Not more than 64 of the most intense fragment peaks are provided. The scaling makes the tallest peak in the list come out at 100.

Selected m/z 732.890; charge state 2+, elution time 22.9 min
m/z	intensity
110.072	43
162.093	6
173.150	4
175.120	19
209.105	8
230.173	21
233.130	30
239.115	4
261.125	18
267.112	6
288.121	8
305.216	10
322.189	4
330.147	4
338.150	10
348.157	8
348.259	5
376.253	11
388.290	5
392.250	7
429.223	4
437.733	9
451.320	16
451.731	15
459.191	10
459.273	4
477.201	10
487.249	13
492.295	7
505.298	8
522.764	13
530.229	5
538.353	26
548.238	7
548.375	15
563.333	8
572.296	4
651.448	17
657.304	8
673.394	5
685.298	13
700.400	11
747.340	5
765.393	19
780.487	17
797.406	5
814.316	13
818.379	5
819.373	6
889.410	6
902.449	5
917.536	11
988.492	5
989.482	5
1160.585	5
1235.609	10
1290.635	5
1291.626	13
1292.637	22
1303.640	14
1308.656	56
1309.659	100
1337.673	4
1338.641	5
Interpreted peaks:
175.120 y1
322.189 y2
492.295 y4
563.333 y5
700.400 y6
392.250 b1
765.393 b4
902.449 b5
451.731 b5++
487.249 b6++
522.764 b7++
572.296 b8++
797.406 y7-NH3
110.072 Imm-H
305.216 intact tag
Likeliest peptide: (+304.21)-SMQNHAAVFR
Conf.: 0.99
Modified residues: a TMTpro tag on the N-terminus
Calculated mass: 1463.7628 Da
Backbone bonds with an ion: 7 of 9
Protein: Succinate dehydrogenase [ubiquinone] flavoprotein subunit, mitochondrial (Sdha, Q8K2B3)
Protein positions: 518-527
Neutral mass: 1463.765 Da
Order not shown by the fragments: M2-N4

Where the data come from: Origin (species): Mus musculus. Sample conditions: material: medial prefrontal cortex. The digest was prepared with trypsin. MS/MS acquired on Orbitrap Fusion Lumos.